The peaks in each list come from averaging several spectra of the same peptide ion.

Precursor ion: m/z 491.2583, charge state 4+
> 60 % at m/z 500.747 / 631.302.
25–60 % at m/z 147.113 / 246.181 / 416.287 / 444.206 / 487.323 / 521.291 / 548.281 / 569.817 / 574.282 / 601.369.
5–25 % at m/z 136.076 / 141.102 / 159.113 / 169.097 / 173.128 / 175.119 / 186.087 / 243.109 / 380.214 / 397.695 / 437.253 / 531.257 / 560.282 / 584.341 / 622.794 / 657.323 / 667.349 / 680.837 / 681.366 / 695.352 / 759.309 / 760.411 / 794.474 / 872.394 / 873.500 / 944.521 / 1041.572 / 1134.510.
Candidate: KPGMDRSDLFN[Deamidated]VNAGIVK
Estimated probability: 0.50
Runners-up: KPGMDRSDLFNVN[Deamidated]AGIVK - 0.40
Organism: Escherichia coli
Identified fragments (best match): y1 at 147.113, y2 at 246.181, y4 at 416.287, y5 at 487.323, y6 at 601.369, b8++ at 444.206, b9++ at 500.747, b10++ at 574.282, y6-NH3 at 584.341, b11-H2O++ at 622.794, internal-NA at 186.087, internal-NAG at 243.109

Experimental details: The sample is from Escherichia coli. Fragmented by HCD.